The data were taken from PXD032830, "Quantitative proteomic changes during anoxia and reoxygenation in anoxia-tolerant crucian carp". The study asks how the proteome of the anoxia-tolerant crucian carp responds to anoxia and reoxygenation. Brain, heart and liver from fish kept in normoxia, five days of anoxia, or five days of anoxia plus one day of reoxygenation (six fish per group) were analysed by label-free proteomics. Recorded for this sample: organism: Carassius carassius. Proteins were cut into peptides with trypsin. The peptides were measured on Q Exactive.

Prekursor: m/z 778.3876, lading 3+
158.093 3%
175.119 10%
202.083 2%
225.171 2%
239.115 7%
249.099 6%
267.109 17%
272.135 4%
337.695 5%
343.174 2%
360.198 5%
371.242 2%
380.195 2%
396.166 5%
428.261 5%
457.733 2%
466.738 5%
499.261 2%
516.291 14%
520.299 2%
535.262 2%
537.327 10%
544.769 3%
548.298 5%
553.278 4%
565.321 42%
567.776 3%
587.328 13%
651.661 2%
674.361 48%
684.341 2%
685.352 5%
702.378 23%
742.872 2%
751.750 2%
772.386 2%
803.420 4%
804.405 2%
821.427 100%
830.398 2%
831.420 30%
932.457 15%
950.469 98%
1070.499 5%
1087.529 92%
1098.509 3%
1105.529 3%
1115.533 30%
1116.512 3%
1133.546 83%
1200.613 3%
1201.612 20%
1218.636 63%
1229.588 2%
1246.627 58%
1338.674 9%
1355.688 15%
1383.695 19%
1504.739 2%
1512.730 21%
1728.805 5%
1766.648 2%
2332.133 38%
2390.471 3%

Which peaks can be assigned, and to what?
175.119 -> y1; 360.198 -> y3; 516.291 -> y5; 587.328 -> y6; 674.361 -> y7; 821.427 -> y8; 950.469 -> y9; 1087.529 -> y10; 1200.613 -> y11; 371.242 -> b3; 428.261 -> b4; 565.321 -> b5; 702.378 -> b6; 831.420 -> b7; 932.457 -> b8; 466.738 -> b8^2+; 1133.546 -> b10; 1246.627 -> b11; 1383.695 -> b12; 1512.730 -> b13; 830.398 -> b14^2+; 158.093 -> y1-NH3; 272.135 -> y2-NH3; 343.174 -> y3-NH3; 499.261 -> y5-NH3; 803.420 -> y8-H2O; 804.405 -> y8-NH3; 1070.499 -> y10-NH3; 535.262 -> y10-H2O^2+; 742.872 -> y14-H2O^2+; 548.298 -> b5-NH3; 685.352 -> b6-NH3; 457.733 -> b8-H2O^2+; 1115.533 -> b10-H2O; 1116.512 -> b10-NH3; 1229.588 -> b11-NH3; 1728.805 -> b15-H2O; 537.327 -> a5; 1218.636 -> a11; 1355.688 -> a12; 772.386 -> precursor-H2O^3+; 202.083 -> SN internal; 239.115 -> HE-CO internal; 249.099 -> HE-H2O internal; 267.109 -> HE internal; 380.195 -> IHE internal

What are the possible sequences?
#1 RLTGHHETSNIHEFSAGVANR (0.99)